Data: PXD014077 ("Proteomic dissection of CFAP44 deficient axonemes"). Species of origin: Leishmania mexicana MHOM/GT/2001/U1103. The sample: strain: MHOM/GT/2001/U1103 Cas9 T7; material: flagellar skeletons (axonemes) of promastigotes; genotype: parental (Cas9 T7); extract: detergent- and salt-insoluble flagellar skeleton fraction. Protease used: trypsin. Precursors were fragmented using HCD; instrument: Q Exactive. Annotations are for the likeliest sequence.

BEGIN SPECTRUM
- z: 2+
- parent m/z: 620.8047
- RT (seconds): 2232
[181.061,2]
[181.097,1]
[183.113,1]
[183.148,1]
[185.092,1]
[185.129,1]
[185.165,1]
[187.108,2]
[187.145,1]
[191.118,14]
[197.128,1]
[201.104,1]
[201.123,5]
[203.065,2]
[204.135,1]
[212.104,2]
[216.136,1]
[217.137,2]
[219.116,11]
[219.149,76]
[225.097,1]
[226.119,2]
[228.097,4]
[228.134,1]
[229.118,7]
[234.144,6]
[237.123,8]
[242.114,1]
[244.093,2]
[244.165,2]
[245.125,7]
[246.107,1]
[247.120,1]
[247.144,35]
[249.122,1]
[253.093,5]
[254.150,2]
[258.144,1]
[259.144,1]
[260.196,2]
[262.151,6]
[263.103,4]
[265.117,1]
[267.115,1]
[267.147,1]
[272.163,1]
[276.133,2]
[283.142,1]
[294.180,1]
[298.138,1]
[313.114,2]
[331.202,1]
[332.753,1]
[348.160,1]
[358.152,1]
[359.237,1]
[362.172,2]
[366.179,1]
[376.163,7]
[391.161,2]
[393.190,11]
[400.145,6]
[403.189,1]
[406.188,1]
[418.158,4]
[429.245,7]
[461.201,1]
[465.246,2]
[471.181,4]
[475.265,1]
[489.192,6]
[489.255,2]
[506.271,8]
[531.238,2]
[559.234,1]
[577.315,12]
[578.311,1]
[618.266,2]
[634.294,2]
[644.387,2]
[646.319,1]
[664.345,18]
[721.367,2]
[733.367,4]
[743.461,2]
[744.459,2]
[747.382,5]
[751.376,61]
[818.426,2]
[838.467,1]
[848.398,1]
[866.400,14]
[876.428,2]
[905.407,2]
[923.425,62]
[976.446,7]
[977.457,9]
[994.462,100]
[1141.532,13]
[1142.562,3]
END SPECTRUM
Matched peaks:
994.462  y10
219.149  a2
923.425  y9
751.376  y7
247.144  b2
664.345  y6
866.400  y8
1141.532  y11
577.315  y5
393.190  y3
977.457  y10-H2O M+1
506.271  y4
376.163  y3-NH3
245.125  y2-NH3
976.446  y10-H2O
262.151  y2
733.367  y7-H2O
228.097  int(SSA-H2O)
391.161  int(FAGD)
244.093  int(AGD)
905.407  y9-H2O
203.065  int(DS)
254.150  int(SAI-H2O)
276.133  int(FAG)
246.107  int(SSA)
848.398  y8-H2O
272.163  int(SAI)
185.129  int(AI)
Interpretation: VFAGDSSAIMSR
Probability: 99%
Competing matches: none
Error: +2.5 ppm; Bonds covered: 10 of 11; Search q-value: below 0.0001; Precursor neutral mass: 1239.595 Da; Residues whose order the peaks leave open: S11-R12